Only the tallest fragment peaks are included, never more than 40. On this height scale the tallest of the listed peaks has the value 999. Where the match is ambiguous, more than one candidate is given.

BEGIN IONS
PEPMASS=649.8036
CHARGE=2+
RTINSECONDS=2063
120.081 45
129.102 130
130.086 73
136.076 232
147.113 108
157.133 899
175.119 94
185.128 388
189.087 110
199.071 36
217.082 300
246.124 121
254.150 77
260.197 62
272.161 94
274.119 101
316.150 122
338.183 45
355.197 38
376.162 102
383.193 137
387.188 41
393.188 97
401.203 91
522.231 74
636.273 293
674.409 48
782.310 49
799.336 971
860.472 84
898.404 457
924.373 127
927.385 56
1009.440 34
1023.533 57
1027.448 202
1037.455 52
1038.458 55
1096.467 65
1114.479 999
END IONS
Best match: AISEVYNEW[+31.9898]R
Confidence in the match: 90%
Modified residues: dioxidation on W9
Elemental formula: C57H83N15O20
Monoisotopic mass: 1297.5939 Da
Error: -0.9 ppm
Cleavages seen: 8 of 9
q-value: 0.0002
Precursor neutral mass: 1297.593 Da
Stretches of unproven order: A1-I2
Ions assigned: y1 = 175.119, y2 = 393.188, y3 = 522.231, y4 = 636.273, y5 = 799.336, y6 = 898.404, y7 = 1027.448, y8 = 1114.479, b2 = 185.128, b3 = 272.161, b4 = 401.203, y2-NH3 = 376.162, y5-NH3 = 782.310, y7-H2O = 1009.440, y8-H2O = 1096.467, b3-H2O = 254.150, b4-H2O = 383.193, a2 = 157.133, int SE-CO = 189.087, int SE-H2O = 199.071, int SE = 217.082, int SEV = 316.150, imm. Y = 136.076

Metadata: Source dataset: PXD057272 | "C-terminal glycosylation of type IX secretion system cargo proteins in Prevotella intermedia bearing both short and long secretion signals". The sample originates from Prevotella intermedia ATCC 25611 = DSM 20706. Conditions of this sample: strain: ATCC 25611; medium: brain-heart infusion and tryptic soy broth with hemin, vitamin K and cysteine; time: 24 h growth. Proteolysis: trypsin. Acquisition instrument: Orbitrap Fusion Lumos.